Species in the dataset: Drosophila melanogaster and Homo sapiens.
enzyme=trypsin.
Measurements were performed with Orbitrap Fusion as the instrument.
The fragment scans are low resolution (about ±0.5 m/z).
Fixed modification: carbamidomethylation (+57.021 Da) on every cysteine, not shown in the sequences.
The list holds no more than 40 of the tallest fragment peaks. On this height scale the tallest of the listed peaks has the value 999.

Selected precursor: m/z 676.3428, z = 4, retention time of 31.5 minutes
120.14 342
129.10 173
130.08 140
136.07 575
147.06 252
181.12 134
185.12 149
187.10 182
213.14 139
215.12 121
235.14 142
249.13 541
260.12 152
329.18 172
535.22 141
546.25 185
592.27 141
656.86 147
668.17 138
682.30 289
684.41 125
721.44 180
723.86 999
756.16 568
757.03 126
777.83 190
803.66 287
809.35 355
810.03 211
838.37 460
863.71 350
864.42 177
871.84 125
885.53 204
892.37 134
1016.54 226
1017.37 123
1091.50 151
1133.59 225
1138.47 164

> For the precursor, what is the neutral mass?
Applying (m/z − 1.00728) × 4 yields 2701.342 Da.

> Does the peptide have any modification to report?
The answer is no.

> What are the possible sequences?
LYCPHDFSQLEEIRDDLPTLLK (secure)

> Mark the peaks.
147.06 is y1; 260.12 is y2; 187.10 is y3++; 684.41 is y6; 592.27 is y10++; 656.86 is y11++; 721.44 is y12++; 885.53 is y15++; 1016.54 is y17++; 723.86 is y18+++; 1133.59 is y19++; 756.16 is y19+++; 863.71 is y21+++; 129.10 is y1-H2O; 249.13 is a2; 777.83 is y13++ or b19+++; 809.35 is y20+++ or b20-H2O+++; 120.14 is Imm-F; 136.07 is Imm-Y

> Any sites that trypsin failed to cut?
Cleavage was missed after R14, for a total of 1.

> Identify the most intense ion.
m/z 723.86 is assigned as y18+++, that is, the last 18 residues (HDFSQLEEIRDDLPTLLK), charge 3+.

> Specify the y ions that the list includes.
y1, y2, y3, y6, y10, y11, y12, y15, y17, y18, y19 and y21.

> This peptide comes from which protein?
Exosome complex component 10 homolog (Rrp6, Q9VFF3, Drosophila melanogaster), residues 589 to 610.